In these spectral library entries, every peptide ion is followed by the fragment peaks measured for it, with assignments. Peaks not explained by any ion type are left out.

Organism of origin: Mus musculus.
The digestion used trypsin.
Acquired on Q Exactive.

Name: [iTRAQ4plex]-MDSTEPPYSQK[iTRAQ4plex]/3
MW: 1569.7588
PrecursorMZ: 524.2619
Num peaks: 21
101.071 10 Q immonium
136.076 85 Y immonium
145.108 100 tag ion
276.150 22 b1
291.215 99 y1
383.715 22 y5^2
391.177 38 b2
402.247 33 y2-NH3
419.275 15 y2
432.241 38 y6^2
450.212 11 a3
460.199 12 b3-H2O
478.210 13 b3
506.306 88 y3
561.246 41 b4-H2O
579.256 18 b4
669.369 51 y4
680.304 14 a5
690.289 29 b5-H2O
708.300 78 b5
766.423 55 y5
Confidence in the match: very strong, 99%

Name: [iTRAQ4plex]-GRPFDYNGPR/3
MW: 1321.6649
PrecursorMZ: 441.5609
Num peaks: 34
112.087 8 R-NH3 immonium
120.081 32 F immonium
136.076 56 Y immonium
145.108 77 tag ion
158.092 16 y1-NH3
175.119 46 y1
179.620 9 b2^2
202.130 6 b1
219.633 6 b3-NH3^2
255.145 19 y2-NH3
272.172 9 y2
301.679 5 b4^2
312.166 14 y3-NH3
329.193 29 y3
341.205 61 b2-NH3
358.234 5 b2
359.194 100 b5^2
360.155 8 int PFD
426.209 21 y4-NH3
435.887 7 p-NH3^3
443.236 32 y4
497.747 24 b7^2
517.745 12 b8-NH3^2
526.257 12 b8^2
585.327 14 b4-NH3
589.271 9 y5-NH3
602.356 5 b4
606.300 44 y5
700.354 25 b5-NH3
717.381 20 b5
721.323 14 y6
868.394 9 y7
880.445 5 b6
965.448 10 y8
Confidence in the match: very strong, 99%